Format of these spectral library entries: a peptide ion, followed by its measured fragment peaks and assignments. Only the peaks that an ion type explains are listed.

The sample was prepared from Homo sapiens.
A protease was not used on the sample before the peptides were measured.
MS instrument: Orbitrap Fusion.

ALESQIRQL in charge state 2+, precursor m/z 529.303
BEGIN PEAKS
	102.053 (0.04) (Imm-E)
	132.102 (0.03) (y(1))
	157.133 (0.52) (a(2))
	185.128 (0.17) (b(2))
	216.097 (0.02) (internal SQ)
	242.150 (0.03) (y(2)-H2O)
	243.134 (0.03) (y(2)-NH3)
	399.235 (0.04) (y(3)-NH3)
	416.261 (0.12) (y(3))
	485.283 (0.04) (internal SQIR)
	640.376 (0.04) (y(5)-NH3)
	657.405 (0.10) (y(5))
	727.407 (0.05) (y(6)-NH3)
	744.436 (0.83) (y(6))
	798.448 (0.04) (b(7))
	855.466 (0.20) (y(7)-H2O)
	873.477 (1.00) (y(7))
	986.562 (0.03) (y(8))
END PEAKS
Estimated probability: 99%

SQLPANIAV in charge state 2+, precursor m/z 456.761
BEGIN PEAKS
	118.086 (0.36) (y(1))
	189.123 (0.24) (y(2))
	216.098 (0.83) (b(2))
	283.140 (1.00) (internal PAN)
	329.182 (0.33) (b(3))
	396.224 (0.41) (internal LPAN)
	497.272 (0.23) (b(5))
	594.290 (0.21) (b(6)-NH3)
	611.317 (0.38) (b(6))
END PEAKS
Estimated probability: 99%